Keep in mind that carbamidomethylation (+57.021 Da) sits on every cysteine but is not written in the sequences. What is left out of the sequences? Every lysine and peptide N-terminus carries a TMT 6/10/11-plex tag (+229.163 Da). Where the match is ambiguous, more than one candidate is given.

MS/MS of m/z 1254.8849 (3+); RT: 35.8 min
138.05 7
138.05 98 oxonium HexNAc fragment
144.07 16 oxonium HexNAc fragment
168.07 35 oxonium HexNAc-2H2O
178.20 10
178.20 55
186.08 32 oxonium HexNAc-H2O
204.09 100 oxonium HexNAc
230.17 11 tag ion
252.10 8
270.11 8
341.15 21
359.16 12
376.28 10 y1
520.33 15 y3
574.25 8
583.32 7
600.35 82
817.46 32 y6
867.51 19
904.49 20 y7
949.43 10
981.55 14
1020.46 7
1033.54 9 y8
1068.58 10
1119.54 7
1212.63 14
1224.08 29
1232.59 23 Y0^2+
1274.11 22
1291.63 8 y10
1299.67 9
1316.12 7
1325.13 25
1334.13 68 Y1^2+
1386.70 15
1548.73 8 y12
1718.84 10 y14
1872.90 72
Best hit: EN(+1298.48)GTDAVQEEEESPAEGSK
ID confidence: 90%
Matched intensity: 51% | Backbone bonds with an ion: 8 of 18 | Taxon: Mus musculus

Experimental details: The sample comes from Mus musculus. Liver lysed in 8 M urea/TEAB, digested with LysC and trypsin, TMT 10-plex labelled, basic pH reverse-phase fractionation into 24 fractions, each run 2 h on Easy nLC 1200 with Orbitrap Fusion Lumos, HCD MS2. Protein cleavage by trypsin. How were the spectra acquired? On Orbitrap Fusion Lumos, using HCD.